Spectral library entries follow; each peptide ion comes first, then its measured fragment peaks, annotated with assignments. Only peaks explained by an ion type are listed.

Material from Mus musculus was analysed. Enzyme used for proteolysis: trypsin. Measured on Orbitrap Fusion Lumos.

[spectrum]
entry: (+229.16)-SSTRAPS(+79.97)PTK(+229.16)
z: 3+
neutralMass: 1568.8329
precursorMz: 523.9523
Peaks
230.170 / 79 = cleaved tag; 287.692 / 13 = y3++; 317.200 / 11 = b1; 331.195 / 100 = b4++; 358.200 / 13 = b5-NH3++;
366.714 / 55 = b5++; 376.276 / 73 = y1; 415.240 / 24 = b6++; 449.751 / 593 = b7-H3PO4++; 477.323 / 36 = y2;
491.292 / 999 = p-H3PO4+++; 517.948 / 63 = p-H2O+++; 556.366 / 16 = y3-H2O; 574.376 / 312 = y3; 643.397 / 18 = y4-H3PO4;
644.356 / 54 = b4-NH3; 715.393 / 62 = b5-NH3; 740.450 / 42 = y5-H3PO4; 741.370 / 12 = y4
Probability correct: 99%

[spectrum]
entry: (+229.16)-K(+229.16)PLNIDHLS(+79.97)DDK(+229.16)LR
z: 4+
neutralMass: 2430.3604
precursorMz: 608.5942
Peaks
110.071 / 140 = imm(H); 175.119 / 172 = y1; 230.170 / 532 = cleaved tag; 294.218 / 435 = b1++; 323.234 / 190 = y3++;
380.747 / 450 = y4++; 438.261 / 100 = y5++; 529.313 / 128 = y7-H3PO4++; 584.100 / 999 = p-H3PO4++++; 587.427 / 172 = b1;
597.843 / 897 = y8-H3PO4++; 711.898 / 299 = y10-H3PO4++; 944.533 / 107 = y6-H3PO4
Probability correct: 90%

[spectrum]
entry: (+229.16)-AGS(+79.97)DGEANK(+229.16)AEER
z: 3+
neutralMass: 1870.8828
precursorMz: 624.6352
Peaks
175.119 / 58 = y1; 230.170 / 63 = cleaved tag; 273.212 / 11 = a1; 301.207 / 17 = b1; 304.162 / 101 = y2;
427.250 / 30 = b3-H3PO4; 523.793 / 65 = y7++; 542.277 / 85 = b4-H3PO4; 591.976 / 999 = p-H3PO4+++; 599.299 / 12 = b5-H3PO4;
607.819 / 10 = y9-H2O++; 616.825 / 211 = y9++; 618.631 / 28 = p-H2O+++; 635.843 / 18 = b9-H3PO4++; 640.254 / 25 = b4;
671.361 / 22 = b10-H3PO4++; 674.338 / 37 = y10++; 728.341 / 30 = b6-H3PO4; 735.883 / 77 = b11-H3PO4++; 737.360 / 25 = y12-H3PO4++;
784.872 / 15 = b11++; 849.388 / 11 = b12++
Probability correct: 99%

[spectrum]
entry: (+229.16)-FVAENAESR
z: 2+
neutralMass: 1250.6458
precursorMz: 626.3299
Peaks
158.092 / 73 = y1-NH3; 175.119 / 215 = y1; 230.170 / 645 = cleaved tag; 245.124 / 79 = y2-NH3; 262.151 / 527 = y2;
349.243 / 160 = a1; 377.238 / 227 = b1; 476.307 / 255 = b2; 547.344 / 159 = b3; 576.274 / 138 = y5;
617.324 / 336 = p-H2O++; 617.817 / 999 = p-NH3++; 676.387 / 246 = b4; 705.317 / 68 = y6; 776.352 / 213 = y7;
790.429 / 270 = b5; 861.466 / 251 = b6; 875.421 / 289 = y8; 962.514 / 74 = a7; 990.509 / 293 = b7
Probability correct: 99%

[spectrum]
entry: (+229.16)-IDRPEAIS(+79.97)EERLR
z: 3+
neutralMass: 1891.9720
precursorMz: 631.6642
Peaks
175.119 / 32 = y1; 230.170 / 68 = cleaved tag; 287.176 / 12 = y4++; 307.695 / 35 = b3++; 420.742 / 35 = b5++;
444.304 / 13 = y3; 456.261 / 19 = b6++; 458.281 / 38 = b2; 478.270 / 14 = y8-H3PO4++; 512.803 / 23 = b7++;
591.317 / 18 = y10-H3PO4++; 597.356 / 21 = b3-NH3; 599.006 / 999 = p-H3PO4+++; 611.839 / 32 = b9-H3PO4++; 669.368 / 22 = y11-H3PO4++;
676.361 / 20 = b10-H3PO4++; 685.363 / 15 = y5-NH3; 771.411 / 32 = y6-H3PO4; 823.451 / 17 = b5-NH3; 894.487 / 15 = b6-NH3
Probability correct: 99%